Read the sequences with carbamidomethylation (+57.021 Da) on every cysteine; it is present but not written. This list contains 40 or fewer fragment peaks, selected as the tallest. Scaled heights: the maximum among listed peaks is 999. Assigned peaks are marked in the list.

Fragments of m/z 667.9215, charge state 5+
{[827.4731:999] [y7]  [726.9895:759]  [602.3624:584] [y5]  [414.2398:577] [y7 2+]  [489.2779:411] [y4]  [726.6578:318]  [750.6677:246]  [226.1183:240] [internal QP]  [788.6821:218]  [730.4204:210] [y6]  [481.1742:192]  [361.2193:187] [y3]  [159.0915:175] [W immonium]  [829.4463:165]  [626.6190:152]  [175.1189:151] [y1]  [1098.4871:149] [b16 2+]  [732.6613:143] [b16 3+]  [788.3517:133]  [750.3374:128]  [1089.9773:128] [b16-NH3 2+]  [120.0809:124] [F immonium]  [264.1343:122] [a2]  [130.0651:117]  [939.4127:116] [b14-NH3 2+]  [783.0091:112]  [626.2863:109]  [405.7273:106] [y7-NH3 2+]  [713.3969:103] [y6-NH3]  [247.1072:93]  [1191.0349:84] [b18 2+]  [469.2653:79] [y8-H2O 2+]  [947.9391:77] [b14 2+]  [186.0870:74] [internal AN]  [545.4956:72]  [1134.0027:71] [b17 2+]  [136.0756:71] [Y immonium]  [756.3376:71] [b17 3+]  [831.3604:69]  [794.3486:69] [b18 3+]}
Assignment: QYVFERGEYRHWNEWDANQPQLQSVR, 90%
Mods: none
Elemental formula: C149H211N45O44
Monoisotopic mass: 3334.5657 Da
Bond coverage: 10 of 25
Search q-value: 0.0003
Protein match: Beta-crystallin B3 (CRYBB3, P19141)
Position in protein: 170-195
Taxon: Bos taurus
Neutral mass: 3334.571 Da
Stretches of unproven order: Q1-E14, W15-D16, S24-V25

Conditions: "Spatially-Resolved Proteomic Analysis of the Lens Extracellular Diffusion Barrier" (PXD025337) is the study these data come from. The sample was sourced from Bos taurus. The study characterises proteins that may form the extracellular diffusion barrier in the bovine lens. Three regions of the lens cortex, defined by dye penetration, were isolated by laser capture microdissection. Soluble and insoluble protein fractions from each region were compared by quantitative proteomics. Laser capture microdissection of three cortical regions; soluble and insoluble fractions prepared; reduction, alkylation, Lys-C/trypsin digestion; LC-MS/MS on Q Exactive Plus. Conditions of this sample: material: lens cortex (laser capture microdissected). Protein cleavage by trypsin. Peptides were fragmented with HCD and the spectra were recorded on Q Exactive Plus.